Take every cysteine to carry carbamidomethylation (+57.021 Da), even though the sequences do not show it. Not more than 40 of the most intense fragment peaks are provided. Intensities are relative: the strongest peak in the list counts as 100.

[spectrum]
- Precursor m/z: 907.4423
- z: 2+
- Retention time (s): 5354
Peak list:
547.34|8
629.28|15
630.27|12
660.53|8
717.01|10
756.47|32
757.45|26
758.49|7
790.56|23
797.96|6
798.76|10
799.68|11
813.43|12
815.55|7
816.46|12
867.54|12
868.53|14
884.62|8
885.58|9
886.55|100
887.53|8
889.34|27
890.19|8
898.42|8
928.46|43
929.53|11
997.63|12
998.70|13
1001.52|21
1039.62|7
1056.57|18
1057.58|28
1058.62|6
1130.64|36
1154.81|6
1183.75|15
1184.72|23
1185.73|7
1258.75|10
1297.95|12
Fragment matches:
  547.34 y4
  660.53 y5
  886.55 y7
  1001.52 y8
  1130.64 y9
  1258.75 y10
  717.01 y12^2
  790.56 y13^2
  813.43 b7
  928.46 b8
  868.53 y7-18
  898.42 precursor-18^2
  887.53 y7+i
  929.53 b8+i
Peptide call: SFFSSKEDPELCVLR
Confidence: very strong, 99%
PTMs: only the fixed ones; Molecular formula: C80H124N20O26S; Matched intensity: 47%; Backbone bonds with an ion: 8 of 14; Source protein: Pyridoxamine 5'-phosphate oxidase N-terminal domain-containing protein (NWMN_2282, A0A0H3KET0); Organism: Staphylococcus aureus; Order taken from the database: S1-F2, P9-E10, C12-R15

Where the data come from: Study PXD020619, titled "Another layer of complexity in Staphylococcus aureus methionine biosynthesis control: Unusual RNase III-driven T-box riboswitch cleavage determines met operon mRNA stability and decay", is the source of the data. Sampled organism(s): Staphylococcus aureus subsp. aureus str. Newman. Proteins were digested with trypsin. Fragmented using CID. Fragments were measured at unit resolution, so match them within 0.5 m/z.